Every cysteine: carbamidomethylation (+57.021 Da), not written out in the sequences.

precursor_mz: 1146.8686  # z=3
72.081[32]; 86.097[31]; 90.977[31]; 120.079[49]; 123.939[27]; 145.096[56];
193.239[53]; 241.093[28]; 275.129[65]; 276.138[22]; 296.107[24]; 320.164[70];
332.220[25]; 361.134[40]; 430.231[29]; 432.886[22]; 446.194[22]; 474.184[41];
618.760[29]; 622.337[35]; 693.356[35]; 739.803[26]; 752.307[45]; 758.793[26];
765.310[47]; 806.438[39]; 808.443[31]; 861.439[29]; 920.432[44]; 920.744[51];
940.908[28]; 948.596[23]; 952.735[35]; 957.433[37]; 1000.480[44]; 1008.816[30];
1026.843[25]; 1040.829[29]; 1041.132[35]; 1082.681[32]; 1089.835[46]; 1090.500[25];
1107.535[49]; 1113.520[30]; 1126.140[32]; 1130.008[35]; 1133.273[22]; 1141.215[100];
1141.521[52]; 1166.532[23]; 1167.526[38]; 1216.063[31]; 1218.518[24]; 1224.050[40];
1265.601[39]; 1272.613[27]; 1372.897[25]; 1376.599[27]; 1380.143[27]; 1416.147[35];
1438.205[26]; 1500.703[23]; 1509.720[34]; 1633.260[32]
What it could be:
#1 TAFTSGDAGSIFNVAGALVLNTADDADLASNFVR with a calcium ion in place of two protons (+37.947 Da); the site is not settled (40%)
Assigned peaks:
p-NH3^3+	1141.215
b3	320.164
a2	145.096
y10	1107.535
immonium F	120.079
y14-NH3^2+	765.310
y19^2+	1000.480
internal-TSGD	361.134
y7	806.438
y5	622.337
y6	693.356
y30^2+	1509.720
immonium V	72.081
immonium L/I	86.097
y23^2+	1216.063
y24^2+	1272.613
y27^2+	1380.143
y10-NH3	1090.500
y30-H2O^2+	1500.703

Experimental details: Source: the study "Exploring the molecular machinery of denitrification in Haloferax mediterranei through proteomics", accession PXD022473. The sample was taken from Haloferax mediterranei ATCC 33500. Cleaved with trypsin. Fragmentation mode: CID.